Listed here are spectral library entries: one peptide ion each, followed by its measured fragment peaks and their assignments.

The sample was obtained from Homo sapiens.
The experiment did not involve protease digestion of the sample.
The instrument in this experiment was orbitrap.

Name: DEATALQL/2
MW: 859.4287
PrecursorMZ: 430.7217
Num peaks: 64
121.085 21
123.081 10
129.103 26
130.066 11
132.102 75 y1
136.076 10
149.045 12
155.082 15
159.092 32
167.056 13
167.090 20
169.086 10
173.092 19
175.097 8
179.107 9
181.061 20
185.129 7
197.129 38
199.072 10
201.088 7
217.083 58 a2
239.154 65
242.151 53 y2-18
243.135 55 y2-17
245.078 83 b2
257.125 13
260.161 8 y2
261.133 14
268.114 11
269.154 16
284.125 10
316.115 43 b3
319.183 9
331.166 55
342.131 7
343.017 19
344.977 8
355.163 8
359.030 18
361.027 93
381.142 17
383.158 8
399.152 100 b4-18
412.302 9
413.166 8
417.163 19 b4
423.200 7
425.168 13
425.206 8
442.194 10
451.231 33
452.177 11
470.189 64 b5-18
477.222 8
488.200 17 b5
495.275 13
522.270 9
523.272 31
533.211 23
539.211 8
623.341 7
697.331 7
719.052 25
847.407 13
Certainty: confident

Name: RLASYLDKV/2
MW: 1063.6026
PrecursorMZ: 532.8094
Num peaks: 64
83.685 4
83.701 10
83.716 2
84.045 2
84.081 10 imm K-17
86.097 14 imm L/I
110.071 3
118.086 2 y1
129.102 50
130.740 2
130.753 2
130.776 10
130.790 5
130.802 2
132.102 2
136.076 15 imm Y
147.112 2
157.133 3
161.092 2
201.087 2
207.098 3
209.092 2
210.731 1
210.745 2
210.755 2
226.119 15
237.123 2
244.129 10
246.181 10 y2
249.159 1
260.521 4
295.165 2
303.641 1
361.208 5 y3
376.706 2
428.261 3 b4
470.272 2
474.767 2
509.806 2
524.796 3
563.328 2 a5
591.324 18 b5
603.347 3
668.410 2
669.365 3
676.412 16 a6
704.408 34 b6
718.373 5
742.415 2
747.450 2
752.404 4
770.414 5
802.407 2 b7-17
805.467 5
819.350 3
819.435 83 b7
836.392 4
881.431 6
934.513 4
947.528 5 b8
965.540 38
1046.599 20
1064.608 100 parent
1081.745 2
Certainty: confident

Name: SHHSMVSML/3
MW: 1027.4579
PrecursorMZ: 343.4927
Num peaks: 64
72.081 37 imm V
74.061 5
83.704 5
83.716 6
83.722 6
84.045 7
86.097 100 imm L/I
88.076 14
100.112 23
102.055 3
104.053 26 imm M
120.081 3
123.081 5
123.117 3
129.102 9
130.782 4
130.796 4
130.809 9
130.818 4
132.102 42 y1
157.133 5
167.155 5
169.086 5
185.165 21
193.123 4
213.160 18
219.135 6
221.982 5
225.098 5 b2
229.143 4
230.024 3
252.619 4
260.197 3
284.070 8
308.185 4
309.134 3
314.081 5
316.060 4
325.213 5
326.196 4
327.144 4
340.153 4 b6^2+
361.025 4
385.218 5
398.756 3
449.189 3 b4
501.312 3
524.227 4
562.219 4 b5-18
580.229 11 b5
586.328 4
651.309 6
665.409 9
679.298 5 b6
687.288 4
687.404 7
748.318 18 b7-18
765.345 22
766.332 14 b7
766.456 5
768.509 8
851.544 4
869.555 12
879.539 15
Certainty: confident